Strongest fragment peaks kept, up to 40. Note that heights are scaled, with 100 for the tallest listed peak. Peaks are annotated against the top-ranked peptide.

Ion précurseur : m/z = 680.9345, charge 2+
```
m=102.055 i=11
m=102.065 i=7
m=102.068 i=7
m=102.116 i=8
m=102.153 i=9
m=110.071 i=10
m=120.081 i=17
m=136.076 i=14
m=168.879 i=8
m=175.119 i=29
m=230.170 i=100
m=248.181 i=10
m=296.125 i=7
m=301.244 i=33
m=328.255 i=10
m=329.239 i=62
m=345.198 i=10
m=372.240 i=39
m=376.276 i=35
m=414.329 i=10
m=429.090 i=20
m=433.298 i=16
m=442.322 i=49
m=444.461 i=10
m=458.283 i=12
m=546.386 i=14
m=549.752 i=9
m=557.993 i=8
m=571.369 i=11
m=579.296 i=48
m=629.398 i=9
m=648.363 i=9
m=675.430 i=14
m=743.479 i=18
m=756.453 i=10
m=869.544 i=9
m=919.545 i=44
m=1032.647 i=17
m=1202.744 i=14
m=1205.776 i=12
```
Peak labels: 376.28 y1, 433.30 y2, 546.39 y3, 675.43 y4, 919.55 y6, 1032.65 y7, 329.24 b1, 442.32 b2, 301.24 a1, 414.33 a2, 102.06 imm. E, 120.08 imm. F, 230.17 whole tag
Best hit: (tmt)-VLPFELGK(tmt) (99%)
Formula: C60[13C]8H111N11[15N]2O15
Theoretical neutral mass: 1359.8532 Da
Precursor mass error: +0.9 ppm
Bonds covered: 6 of 7
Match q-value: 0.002
Precursor neutral mass: 1359.854 Da
Order not shown by the fragments: P3-F4

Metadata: The material is from Rattus norvegicus. Conditions of this sample: strain: INS-1E; material: cell lysate; medium: Krebs-Ringer bicarbonate HEPES buffer; multiplexed conditions: high glucose 16.7 mM and low glucose 2.5 mM at 5, 30 and 60 min. Proteins were proteolysed with trypsin. Instrument of acquisition: LTQ Orbitrap Elite.